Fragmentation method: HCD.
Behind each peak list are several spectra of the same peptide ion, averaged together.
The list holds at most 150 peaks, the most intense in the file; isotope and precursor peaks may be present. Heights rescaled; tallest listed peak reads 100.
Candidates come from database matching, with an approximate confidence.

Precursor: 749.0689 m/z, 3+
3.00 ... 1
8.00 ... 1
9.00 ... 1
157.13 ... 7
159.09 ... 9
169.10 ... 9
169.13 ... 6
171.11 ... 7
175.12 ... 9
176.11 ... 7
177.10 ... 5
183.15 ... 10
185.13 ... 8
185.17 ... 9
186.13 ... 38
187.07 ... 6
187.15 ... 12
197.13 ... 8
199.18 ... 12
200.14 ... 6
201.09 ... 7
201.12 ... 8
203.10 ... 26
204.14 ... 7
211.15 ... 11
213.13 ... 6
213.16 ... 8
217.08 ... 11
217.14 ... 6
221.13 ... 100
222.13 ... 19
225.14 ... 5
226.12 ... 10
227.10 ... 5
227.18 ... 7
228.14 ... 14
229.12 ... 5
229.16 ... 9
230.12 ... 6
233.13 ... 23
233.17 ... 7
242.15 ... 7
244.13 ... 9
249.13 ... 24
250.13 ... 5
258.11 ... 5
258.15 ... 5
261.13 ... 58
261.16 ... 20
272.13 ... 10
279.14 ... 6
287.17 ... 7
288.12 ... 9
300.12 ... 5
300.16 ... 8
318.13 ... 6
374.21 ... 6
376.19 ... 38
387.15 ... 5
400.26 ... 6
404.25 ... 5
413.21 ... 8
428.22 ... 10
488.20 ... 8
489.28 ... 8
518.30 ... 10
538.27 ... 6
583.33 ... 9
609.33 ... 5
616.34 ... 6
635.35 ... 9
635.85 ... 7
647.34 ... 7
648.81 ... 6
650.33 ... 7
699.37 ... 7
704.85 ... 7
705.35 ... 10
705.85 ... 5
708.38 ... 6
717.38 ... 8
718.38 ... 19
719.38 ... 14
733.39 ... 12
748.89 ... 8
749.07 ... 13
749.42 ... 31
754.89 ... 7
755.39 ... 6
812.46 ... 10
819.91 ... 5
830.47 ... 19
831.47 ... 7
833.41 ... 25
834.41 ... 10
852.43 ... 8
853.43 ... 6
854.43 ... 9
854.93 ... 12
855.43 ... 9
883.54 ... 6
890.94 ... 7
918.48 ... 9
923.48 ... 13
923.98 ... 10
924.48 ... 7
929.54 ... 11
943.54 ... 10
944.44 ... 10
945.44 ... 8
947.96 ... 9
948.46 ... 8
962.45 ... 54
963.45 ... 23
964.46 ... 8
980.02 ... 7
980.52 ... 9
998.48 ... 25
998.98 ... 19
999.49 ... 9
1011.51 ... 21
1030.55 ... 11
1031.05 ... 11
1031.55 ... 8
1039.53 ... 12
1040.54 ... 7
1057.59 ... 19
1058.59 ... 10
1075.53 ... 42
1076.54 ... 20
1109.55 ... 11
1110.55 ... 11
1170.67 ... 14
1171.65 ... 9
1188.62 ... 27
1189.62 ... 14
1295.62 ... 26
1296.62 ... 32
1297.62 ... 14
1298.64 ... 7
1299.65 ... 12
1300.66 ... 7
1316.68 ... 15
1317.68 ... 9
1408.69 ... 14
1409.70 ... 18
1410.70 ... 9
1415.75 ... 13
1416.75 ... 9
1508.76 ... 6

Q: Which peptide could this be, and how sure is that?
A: GKTLSETIVQLIEDAENKEK
Assignment confidence: 0.99

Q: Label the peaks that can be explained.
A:
b2-17 169.10
b2 186.13
y2-18 258.15
b3 287.17
internal SET-18 300.12
b6-17^2+ 300.16
internal SET 318.13
b4 400.26
y3 404.25
y4 518.30
y9^2+ 538.27
b6 616.34
y5 647.34
y11-17^2+ 650.33
b7-18 699.37
y12^2+ 708.38
b7 717.38
y6 718.38
y6 M+1 719.38
p^3+ 749.07
p^3+ M+1 749.42
b8-18 812.46
b8 830.47
b8 M+1 831.47
y7 833.41
y7 M+1 834.41
y16^2+ 923.48
y16^2+ M+1 923.98
y16^2+ M+2 924.48
b9 929.54
y8-18 944.44
y8-18 M+1 945.44
y8 962.45
y8 M+1 963.45
y8 M+2 964.46
y17^2+ 980.02
y17^2+ M+1 980.52
y18^2+ 1030.55
y18^2+ M+1 1031.05
y18^2+ M+2 1031.55
b10 1057.59
b10 M+1 1058.59
y9 1075.53
y9 M+1 1076.54
b11 1170.67
y10 1188.62
y10 M+1 1189.62
y11-17 1299.65
y11-17 M+1 1300.66
y11 1316.68
y11 M+1 1317.68
y12 1415.75
y12 M+1 1416.75